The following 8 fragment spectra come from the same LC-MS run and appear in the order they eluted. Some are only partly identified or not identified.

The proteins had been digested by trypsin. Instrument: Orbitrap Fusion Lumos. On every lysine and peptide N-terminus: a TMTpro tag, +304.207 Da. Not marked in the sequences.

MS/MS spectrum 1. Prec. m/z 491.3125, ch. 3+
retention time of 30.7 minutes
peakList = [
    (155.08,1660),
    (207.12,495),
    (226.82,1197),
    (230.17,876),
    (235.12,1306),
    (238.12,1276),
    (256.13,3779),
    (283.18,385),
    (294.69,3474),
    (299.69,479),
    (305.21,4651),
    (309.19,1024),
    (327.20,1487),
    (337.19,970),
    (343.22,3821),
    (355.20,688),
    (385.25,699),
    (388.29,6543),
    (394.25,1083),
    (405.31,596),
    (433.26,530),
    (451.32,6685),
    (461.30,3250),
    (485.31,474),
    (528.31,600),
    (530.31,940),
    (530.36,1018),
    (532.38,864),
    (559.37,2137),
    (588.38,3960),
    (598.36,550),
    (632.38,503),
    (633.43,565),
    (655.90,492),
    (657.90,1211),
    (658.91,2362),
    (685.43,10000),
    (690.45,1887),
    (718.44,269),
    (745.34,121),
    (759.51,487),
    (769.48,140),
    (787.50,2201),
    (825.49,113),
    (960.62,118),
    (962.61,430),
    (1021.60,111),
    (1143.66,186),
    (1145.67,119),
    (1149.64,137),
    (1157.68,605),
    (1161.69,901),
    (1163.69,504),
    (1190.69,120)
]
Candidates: none found

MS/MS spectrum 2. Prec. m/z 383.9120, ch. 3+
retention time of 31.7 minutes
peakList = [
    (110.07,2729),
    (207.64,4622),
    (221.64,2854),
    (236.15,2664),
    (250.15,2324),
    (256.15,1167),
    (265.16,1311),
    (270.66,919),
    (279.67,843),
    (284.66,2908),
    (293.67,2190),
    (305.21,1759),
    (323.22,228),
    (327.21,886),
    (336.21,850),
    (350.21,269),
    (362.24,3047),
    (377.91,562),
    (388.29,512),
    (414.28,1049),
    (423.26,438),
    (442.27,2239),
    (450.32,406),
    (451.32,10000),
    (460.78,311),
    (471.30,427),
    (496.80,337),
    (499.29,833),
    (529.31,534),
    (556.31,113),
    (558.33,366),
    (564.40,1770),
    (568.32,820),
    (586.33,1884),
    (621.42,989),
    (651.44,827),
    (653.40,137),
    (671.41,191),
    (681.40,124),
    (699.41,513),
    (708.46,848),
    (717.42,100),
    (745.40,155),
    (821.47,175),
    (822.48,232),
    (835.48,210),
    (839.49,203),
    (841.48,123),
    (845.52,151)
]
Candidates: unidentified

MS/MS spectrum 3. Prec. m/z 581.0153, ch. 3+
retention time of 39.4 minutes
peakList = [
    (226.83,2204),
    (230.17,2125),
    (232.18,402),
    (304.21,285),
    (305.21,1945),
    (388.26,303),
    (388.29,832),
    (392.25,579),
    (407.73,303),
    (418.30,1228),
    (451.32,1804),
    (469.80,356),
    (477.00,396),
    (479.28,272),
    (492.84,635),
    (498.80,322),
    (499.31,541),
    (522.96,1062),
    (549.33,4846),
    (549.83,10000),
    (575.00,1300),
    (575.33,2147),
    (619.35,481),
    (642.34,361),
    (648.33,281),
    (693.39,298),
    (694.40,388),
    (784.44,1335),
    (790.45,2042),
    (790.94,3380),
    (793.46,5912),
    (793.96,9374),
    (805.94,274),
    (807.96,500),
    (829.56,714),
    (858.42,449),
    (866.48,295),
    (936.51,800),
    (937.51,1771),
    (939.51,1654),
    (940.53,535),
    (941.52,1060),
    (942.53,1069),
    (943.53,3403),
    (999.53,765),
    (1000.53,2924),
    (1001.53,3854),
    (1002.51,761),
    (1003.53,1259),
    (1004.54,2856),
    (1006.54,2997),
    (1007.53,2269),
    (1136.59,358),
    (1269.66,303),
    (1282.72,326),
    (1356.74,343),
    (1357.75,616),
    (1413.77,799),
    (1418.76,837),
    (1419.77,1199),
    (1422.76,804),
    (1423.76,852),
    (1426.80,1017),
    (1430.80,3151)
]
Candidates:
  SSYDTKK - 0.80
Peak annotations: 451.32 (y1 +K) | 492.84 (y3(2+) +TK) | 392.25 (b1 +S) | 479.28 (b2 +S) | 642.34 (b3 +Y) | 858.42 (b5 +DT) | 305.21 (tag ion)

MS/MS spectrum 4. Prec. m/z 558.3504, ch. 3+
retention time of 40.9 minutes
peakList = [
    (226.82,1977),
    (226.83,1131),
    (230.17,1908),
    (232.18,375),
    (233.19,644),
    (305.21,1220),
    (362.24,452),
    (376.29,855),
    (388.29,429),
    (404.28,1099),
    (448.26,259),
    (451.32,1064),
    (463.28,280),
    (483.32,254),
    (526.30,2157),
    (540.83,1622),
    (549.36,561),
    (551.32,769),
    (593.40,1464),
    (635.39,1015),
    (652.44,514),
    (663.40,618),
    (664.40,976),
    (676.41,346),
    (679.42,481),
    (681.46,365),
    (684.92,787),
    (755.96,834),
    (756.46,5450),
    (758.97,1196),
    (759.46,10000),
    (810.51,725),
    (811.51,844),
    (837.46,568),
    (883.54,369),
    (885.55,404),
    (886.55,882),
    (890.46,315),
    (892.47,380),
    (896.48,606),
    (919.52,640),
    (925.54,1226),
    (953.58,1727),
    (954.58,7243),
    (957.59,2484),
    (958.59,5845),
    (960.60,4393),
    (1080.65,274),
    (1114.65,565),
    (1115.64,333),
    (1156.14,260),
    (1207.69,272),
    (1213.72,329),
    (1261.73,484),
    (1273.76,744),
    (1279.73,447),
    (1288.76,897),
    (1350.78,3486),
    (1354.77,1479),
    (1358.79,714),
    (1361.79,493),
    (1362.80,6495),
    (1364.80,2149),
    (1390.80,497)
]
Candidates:
  VKEDKAA - 0.50
Peak annotations: 593.40 (y3 +KAA) | 837.46 (y5 +ED) | 635.39 (y6(2+) +K) | 404.28 (b1 +V) | 483.32 (b3(2+) +KE) | 1080.65 (b4 +D) | 540.83 (b4(2+)) | 376.29 (a1) | 305.21 (tag ion)

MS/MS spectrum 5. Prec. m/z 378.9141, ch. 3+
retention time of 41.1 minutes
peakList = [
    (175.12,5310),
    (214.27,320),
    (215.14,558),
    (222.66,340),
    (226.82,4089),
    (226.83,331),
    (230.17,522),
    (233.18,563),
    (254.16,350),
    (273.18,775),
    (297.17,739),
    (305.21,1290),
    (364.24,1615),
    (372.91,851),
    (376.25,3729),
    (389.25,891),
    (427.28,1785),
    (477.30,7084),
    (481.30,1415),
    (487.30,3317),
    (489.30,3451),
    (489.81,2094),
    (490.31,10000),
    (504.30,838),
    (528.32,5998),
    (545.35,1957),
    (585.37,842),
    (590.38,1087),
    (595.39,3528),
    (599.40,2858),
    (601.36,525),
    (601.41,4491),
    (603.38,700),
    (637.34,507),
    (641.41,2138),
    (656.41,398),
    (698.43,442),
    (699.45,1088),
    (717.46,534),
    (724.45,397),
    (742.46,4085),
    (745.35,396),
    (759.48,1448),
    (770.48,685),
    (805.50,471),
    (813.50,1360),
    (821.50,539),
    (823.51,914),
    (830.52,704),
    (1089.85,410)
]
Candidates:
  ATITLRR - 0.80
Peak annotations: 175.12 (y1 +R) | 222.66 (y3(2+) +LR) | 545.35 (y4 +T) | 273.18 (y4(2+)) | 759.48 (y6 +TI) | 376.25 (b1 +A) | 477.30 (b2 +T) | 590.38 (b3 +I) | 427.28 (y3-NH3) | 528.32 (y4-NH3) | 641.41 (y5-NH3) | 742.46 (y6-NH3) | 372.91 (precursor-H2O(3+)) | 215.14 (int. TI) | 305.21 (tag ion)

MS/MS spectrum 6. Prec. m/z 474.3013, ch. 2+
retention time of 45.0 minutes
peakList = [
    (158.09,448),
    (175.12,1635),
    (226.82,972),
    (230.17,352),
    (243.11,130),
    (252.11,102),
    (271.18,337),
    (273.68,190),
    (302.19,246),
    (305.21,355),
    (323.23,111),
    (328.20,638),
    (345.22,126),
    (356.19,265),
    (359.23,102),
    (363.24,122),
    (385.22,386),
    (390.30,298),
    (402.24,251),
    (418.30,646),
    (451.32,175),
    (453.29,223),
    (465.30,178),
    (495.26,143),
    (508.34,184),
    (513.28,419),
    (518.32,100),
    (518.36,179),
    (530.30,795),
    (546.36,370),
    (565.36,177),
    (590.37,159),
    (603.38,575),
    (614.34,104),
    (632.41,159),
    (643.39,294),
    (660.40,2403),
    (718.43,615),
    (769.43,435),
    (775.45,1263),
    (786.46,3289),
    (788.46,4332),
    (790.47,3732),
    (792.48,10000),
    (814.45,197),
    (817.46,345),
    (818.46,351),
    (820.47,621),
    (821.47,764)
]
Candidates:
  LGAGGIR - 0.75
Peak annotations: 175.12 (y1 +R) | 345.22 (y3 +GI) | 402.24 (y4 +G) | 530.30 (y6 +GA) | 418.30 (b1 +L) | 546.36 (b3 +GA) | 603.38 (b4 +G) | 660.40 (b5 +G) | 158.09 (y1-NH3) | 271.18 (y2-NH3) | 328.20 (y3-NH3) | 385.22 (y4-NH3) | 513.28 (y6-NH3) | 390.30 (a1) | 518.36 (a3) | 632.41 (a5) | 465.30 (precursor-H2O(2+)) | 243.11 (int. GAGG) | 305.21 (tag ion)

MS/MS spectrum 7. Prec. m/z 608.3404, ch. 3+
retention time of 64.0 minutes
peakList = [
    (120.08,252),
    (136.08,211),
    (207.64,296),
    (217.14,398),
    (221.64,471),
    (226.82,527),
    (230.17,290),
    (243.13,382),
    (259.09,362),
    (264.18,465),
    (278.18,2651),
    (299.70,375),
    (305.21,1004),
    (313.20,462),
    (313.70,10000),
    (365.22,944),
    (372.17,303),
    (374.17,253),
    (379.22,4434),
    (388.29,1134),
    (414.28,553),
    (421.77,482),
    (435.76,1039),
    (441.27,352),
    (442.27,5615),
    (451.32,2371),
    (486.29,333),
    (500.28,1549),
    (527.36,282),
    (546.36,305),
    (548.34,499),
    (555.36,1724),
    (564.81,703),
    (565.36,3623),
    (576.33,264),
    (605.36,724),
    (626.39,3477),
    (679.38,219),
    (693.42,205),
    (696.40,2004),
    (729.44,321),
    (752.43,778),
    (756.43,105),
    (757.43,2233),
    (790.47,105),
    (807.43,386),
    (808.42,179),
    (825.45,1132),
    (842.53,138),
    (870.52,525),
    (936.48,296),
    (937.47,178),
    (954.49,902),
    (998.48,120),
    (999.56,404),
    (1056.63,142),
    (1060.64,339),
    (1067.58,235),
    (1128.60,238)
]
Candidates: no reliable match

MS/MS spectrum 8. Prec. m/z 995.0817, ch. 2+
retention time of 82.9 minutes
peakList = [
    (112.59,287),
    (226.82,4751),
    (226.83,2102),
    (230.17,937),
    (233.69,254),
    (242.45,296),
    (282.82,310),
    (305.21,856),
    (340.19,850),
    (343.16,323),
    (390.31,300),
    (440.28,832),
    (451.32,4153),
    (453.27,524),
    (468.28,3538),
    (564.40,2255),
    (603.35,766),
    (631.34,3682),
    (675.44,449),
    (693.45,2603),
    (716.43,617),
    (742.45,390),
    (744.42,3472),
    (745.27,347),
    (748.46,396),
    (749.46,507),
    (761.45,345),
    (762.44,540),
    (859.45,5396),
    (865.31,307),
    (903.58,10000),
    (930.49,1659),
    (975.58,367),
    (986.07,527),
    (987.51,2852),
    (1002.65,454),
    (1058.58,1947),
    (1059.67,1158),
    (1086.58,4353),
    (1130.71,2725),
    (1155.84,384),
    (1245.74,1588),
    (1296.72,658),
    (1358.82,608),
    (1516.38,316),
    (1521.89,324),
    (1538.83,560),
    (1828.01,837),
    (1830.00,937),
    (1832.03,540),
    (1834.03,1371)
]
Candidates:
  YYIEAGVPVEIK - 0.55
  YYIEGAVPVEIK - 0.25
The peaks leave doubt about the order of one residue pair.
Peak annotations (best match): 451.32 (y1 +K) | 564.40 (y2 +I) | 693.45 (y3 +E) | 1245.74 (y9) | 1358.82 (y10 +I) | 1521.89 (y11 +Y) | 468.28 (b1 +Y) | 631.34 (b2 +Y) | 744.42 (b3 +I) | 1296.72 (b9) | 1538.83 (b11 +EI) | 675.44 (y3-H2O) | 440.28 (a1) | 603.35 (a2) | 716.43 (a3) | 986.07 (precursor-H2O(2+)) | 305.21 (tag ion)